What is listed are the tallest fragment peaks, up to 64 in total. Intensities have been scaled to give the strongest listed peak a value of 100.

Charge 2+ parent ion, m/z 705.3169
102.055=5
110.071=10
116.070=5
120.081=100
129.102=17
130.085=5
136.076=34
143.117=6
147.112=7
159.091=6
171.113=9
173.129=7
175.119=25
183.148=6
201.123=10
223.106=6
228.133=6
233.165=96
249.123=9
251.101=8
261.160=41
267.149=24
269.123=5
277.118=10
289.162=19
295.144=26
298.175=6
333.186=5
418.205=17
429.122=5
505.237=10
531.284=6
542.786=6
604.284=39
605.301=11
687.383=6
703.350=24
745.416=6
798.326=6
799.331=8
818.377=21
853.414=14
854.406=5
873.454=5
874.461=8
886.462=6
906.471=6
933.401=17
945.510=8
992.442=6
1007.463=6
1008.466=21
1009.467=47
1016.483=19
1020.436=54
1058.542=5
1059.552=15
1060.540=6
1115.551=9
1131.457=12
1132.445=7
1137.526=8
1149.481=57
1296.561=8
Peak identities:
* 175.119 = y1 +R
* 289.162 = y2 +N
* 418.205 = y3 +E
* 604.284 = y4 +W
* 703.350 = y5 +V
* 818.377 = y6 +D
* 933.401 = y7 +D
* 1020.436 = y8 +S
* 1149.481 = y9 +E
* 1296.561 = y10 +F
* 261.160 = b2 +LF
* 992.442 = b8
* 1132.445 = y9-NH3
* 233.165 = a2
* 249.123 = FE-CO internal
* 277.118 = FE internal
* 102.055 = E immonium
* 120.081 = F immonium
* 159.091 = W immonium
Top candidate: LFESDDVWENR
Confidence: 0.90
Mods: none | Calculated mass: 1408.6259 Da | Matched intensity: 55% | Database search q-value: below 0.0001 | Precursor neutral mass: 1408.619 Da | Order not fixed by the main ion series: none

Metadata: The sample was obtained from Maribacter sp. MAR_2009_72. Conditions of this sample: strain: MAR_2009_72 (DSM 29384); material: cells; medium: HaHa_100V with 0.3 g/L casamino acids; treatment: galactose; dose: 2 g/L; time: harvest at OD600 0.25. Protein cleavage by trypsin. Instrument: Q Exactive HF, HCD.